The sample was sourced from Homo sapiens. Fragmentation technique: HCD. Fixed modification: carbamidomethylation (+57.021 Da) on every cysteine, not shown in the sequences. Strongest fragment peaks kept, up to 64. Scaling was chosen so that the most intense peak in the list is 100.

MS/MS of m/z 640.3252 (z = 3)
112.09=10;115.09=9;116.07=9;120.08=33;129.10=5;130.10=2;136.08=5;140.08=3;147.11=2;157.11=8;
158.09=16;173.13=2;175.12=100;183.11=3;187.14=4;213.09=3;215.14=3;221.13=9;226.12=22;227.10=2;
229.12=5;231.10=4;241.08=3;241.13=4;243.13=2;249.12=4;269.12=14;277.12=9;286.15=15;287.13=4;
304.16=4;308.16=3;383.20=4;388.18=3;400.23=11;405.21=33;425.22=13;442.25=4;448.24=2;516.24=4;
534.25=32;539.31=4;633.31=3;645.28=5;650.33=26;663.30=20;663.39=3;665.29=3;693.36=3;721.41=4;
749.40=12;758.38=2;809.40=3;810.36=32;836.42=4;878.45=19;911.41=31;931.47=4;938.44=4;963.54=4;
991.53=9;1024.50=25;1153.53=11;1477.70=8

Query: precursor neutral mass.
1917.954 Da, i.e. (m/z − 1.00728) × 3.

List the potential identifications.
RERPQVELTFEETER - 0.99

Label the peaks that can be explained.
y1 = 175.12 | immonium F = 120.08 | y3 = 405.21 | y6 = 810.36 | y4 = 534.25 | y7 = 911.41 | b5-17 = 650.33 | y8 = 1024.50 | int(PQ) = 226.12 | y5 = 663.30 | b7-17 = 878.45 | y1-17 = 158.09 | b2 = 286.15 | b2-17 = 269.12 | b3-17 = 425.22 | b6-17 = 749.40 | y9 = 1153.53 | immonium R-17 = 112.09 | int(TF-28) = 221.13 | b8-17 = 991.53 | int(FE) = 277.12 | y12 = 1477.70 | y1-18 = 157.11 | int(VE) = 229.12 | y5-18 = 645.28 | b3 = 442.25 | int(ERP) = 383.20 | y4-18 = 516.24 | int(ET) = 231.10 | b4 = 539.31 | int(TF) = 249.12 | y2 = 304.16 | y2-17 = 287.13 | int(LT-28) = 187.14 | int(LT) = 215.14 | int(ET-18) = 213.09 | b11(2+) = 693.36 | y3-17 = 388.18 | b7(2+) = 448.24 | int(EL) = 243.13

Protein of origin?
Large ribosomal subunit protein mL40 (MRPL40, Q9NQ50), residues 99 to 113.

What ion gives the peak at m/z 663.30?
m/z 663.30 is y5: the last 5 residues (EETER), charge 1+.